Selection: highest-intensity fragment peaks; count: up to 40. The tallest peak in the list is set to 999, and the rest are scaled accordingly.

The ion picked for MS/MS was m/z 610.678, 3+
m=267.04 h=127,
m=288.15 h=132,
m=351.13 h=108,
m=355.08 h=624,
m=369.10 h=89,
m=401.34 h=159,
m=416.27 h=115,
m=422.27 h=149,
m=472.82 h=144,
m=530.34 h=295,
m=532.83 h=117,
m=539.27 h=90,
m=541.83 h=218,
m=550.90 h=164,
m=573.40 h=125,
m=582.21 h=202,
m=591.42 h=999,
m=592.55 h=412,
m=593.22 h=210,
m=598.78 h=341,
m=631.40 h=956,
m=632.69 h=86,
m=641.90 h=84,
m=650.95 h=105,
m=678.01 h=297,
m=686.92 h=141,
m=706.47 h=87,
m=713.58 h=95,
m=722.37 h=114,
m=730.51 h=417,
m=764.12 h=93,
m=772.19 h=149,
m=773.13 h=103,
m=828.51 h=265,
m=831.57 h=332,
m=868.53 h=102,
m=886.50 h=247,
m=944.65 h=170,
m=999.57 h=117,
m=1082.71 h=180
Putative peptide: EGVTATDLVLTVTELLR - firm, 99%
Molecular formula: C80H140N20O28
Matched intensity: 66%
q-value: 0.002
Order not fixed by the main ion series: E1-T4, T6-V9
Fragment ions: 288.15 y2; 401.34 y3; 416.27 y7^2; 472.82 y8^2; 530.34 y4; 541.83 b11-H2O^2; 550.90 b11^2; 591.42 b12-H2O^2; 631.40 y5; 641.90 b13-H2O^2; 650.95 b13^2; 678.01 y12-H2O^2; 686.92 y12^2; 706.47 b14-H2O^2; 722.37 y13^2; 730.51 y6; 764.12 y14-H2O^2; 772.19 b15^2; 828.51 b16^2; 831.57 y7; 868.53 b9-H2O; 886.50 b9; 944.65 y8; 999.57 b10

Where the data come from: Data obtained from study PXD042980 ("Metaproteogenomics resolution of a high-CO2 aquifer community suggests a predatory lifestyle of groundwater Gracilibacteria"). Sample conditions: organism: groundwater microbial community; material: filtered groundwater biomass; setting: high-CO2 cold-water geyser groundwater; extract: SDS protein extract, in-gel tryptic digest. Peptides were produced with trypsin as the protease. Instrument: LTQ Orbitrap Elite; fragmentation: CID. Fragment masses are of low resolution, good to about 0.5 m/z.